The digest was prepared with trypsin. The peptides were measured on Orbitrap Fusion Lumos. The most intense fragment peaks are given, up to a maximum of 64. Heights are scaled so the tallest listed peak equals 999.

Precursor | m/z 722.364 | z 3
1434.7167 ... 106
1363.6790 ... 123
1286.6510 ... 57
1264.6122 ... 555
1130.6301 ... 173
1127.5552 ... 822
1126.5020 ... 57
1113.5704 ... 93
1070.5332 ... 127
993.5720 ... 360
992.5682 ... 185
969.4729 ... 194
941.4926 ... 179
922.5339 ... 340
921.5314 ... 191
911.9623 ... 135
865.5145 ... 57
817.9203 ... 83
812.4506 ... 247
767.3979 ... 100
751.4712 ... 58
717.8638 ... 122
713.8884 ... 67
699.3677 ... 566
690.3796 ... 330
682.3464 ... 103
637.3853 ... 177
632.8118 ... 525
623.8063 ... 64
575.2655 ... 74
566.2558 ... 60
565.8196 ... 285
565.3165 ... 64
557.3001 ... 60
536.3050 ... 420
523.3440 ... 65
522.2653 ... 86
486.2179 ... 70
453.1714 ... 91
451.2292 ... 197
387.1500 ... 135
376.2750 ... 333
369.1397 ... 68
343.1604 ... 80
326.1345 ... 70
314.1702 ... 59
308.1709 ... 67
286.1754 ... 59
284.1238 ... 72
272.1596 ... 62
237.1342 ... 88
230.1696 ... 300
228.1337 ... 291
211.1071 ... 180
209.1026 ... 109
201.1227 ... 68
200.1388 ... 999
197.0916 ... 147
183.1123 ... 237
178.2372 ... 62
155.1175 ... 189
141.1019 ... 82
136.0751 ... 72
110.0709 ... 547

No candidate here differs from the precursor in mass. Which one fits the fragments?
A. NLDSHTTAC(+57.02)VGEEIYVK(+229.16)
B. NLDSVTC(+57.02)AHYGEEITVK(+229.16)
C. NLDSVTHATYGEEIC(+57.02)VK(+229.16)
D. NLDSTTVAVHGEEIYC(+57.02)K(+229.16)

D, namely NLDSTTVAVHGEEIYC(+57.02)K(+229.16). b and y ions matched in the spectrum: 5 for A, 5 for B, 5 for C and 19 for D.

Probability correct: 99%
Peak labels: [(110.0709, "imm H"), (136.0751, "imm Y"), (183.1123, "internal-TV-H2O"), (200.1388, "a(2)"), (201.1227, "internal-TV"), (211.1071, "b(2)-NH3"), (228.1337, "b(2)"), (230.1696, "cleaved tag"), (237.1342, "internal-VH"), (272.1596, "internal-TVA"), (308.1709, "internal-AVH"), (326.1345, "b(3)-NH3"), (343.1604, "b(3)"), (376.2750, "y(1)"), (453.1714, "internal-HGEE"), (536.3050, "y(2)"), (623.8063, "y(8)-H2O^2"), (632.8118, "y(8)^2"), (682.3464, "y(9)^2"), (699.3677, "y(3)"), (717.8638, "y(10)^2"), (767.3979, "y(11)^2"), (812.4506, "y(4)"), (817.9203, "y(12)^2"), (911.9623, "y(14)^2"), (941.4926, "y(5)"), (969.4729, "y(15)^2"), (1070.5332, "y(6)"), (1127.5552, "y(7)"), (1264.6122, "y(8)"), (1363.6790, "y(9)"), (1434.7167, "y(10)")]